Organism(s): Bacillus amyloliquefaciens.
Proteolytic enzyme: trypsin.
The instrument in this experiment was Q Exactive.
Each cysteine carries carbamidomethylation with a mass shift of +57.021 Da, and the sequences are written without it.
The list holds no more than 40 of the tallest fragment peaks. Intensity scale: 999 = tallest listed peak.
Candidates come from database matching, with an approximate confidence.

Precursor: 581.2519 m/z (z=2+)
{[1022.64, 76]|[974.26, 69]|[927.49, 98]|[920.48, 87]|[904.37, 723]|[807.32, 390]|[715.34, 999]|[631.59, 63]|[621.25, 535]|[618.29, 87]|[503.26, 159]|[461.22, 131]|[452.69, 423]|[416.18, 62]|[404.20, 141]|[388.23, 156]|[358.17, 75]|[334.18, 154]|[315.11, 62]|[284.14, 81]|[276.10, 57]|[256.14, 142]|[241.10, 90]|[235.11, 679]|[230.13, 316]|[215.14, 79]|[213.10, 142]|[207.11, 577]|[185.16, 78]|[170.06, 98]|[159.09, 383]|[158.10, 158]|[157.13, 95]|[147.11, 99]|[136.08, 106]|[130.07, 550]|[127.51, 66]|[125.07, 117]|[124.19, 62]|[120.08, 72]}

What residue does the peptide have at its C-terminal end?
Lysine, K.

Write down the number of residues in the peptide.
Residues: 9.

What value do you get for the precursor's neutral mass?
1160.489 Da, found by subtracting 1.00728 from the m/z and multiplying the difference by 2.

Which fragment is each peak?
* 147.11 = y1
* 159.09 = Imm-W
* 230.13 = a2
* 315.11 = internal CGP
* 404.20 = y3
* 452.69 = y7 2+
* 461.22 = y4
* 621.25 = y5
* 807.32 = y6
* 904.37 = y7

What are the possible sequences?
- WAPWCGPCK (confidence 0.99)